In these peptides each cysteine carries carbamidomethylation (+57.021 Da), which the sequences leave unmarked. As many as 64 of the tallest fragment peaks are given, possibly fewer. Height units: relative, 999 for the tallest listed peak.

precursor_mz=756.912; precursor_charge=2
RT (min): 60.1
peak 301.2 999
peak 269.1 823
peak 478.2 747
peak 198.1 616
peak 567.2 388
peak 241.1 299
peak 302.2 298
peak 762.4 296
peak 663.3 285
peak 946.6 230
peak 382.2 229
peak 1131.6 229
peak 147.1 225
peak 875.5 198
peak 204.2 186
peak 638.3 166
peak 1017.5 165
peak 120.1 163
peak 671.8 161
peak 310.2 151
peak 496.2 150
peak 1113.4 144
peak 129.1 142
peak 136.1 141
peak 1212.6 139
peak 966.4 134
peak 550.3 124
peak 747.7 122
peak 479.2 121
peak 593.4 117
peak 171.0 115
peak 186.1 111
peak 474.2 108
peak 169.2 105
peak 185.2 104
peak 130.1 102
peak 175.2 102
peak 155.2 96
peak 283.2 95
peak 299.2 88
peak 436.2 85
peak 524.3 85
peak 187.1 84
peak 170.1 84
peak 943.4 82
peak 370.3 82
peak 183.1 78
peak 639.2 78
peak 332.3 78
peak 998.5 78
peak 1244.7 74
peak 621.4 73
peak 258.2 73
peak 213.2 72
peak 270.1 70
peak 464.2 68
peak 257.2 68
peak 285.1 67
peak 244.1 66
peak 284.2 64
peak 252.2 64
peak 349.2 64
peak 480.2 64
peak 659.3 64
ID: (+26.02)-NGALNAAIVGQPAYK
Estimated confidence: more likely than not
Assigned peaks: {"y1-H2O": 129.1, "imm Y": 136.1, "y1": 147.1, "b2": 198.1, "a3": 241.1, "b3-NH3": 252.2, "b3": 269.1, "y2": 310.2, "b4": 382.2, "y9²⁺": 474.2, "y4": 478.2, "b5": 496.2, "b6-NH3": 550.3, "b6": 567.2, "b7-NH3": 621.4, "b7": 638.3, "b7 M+1": 639.2, "y6": 663.3, "parent-H2O²⁺": 747.7, "y7": 762.4, "y8": 875.5, "y9": 946.6, "y10": 1017.5, "y11": 1131.6, "y12": 1244.7}

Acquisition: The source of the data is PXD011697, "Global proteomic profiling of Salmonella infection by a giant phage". Sample: Salmonella phage SPN3US. The sample: material: cells; medium: M9CA medium with glucose. Proteins were digested with trypsin. Mass spectrometer used: Orbitrap Fusion Lumos. The fragment scans are low resolution (about ±0.5 m/z).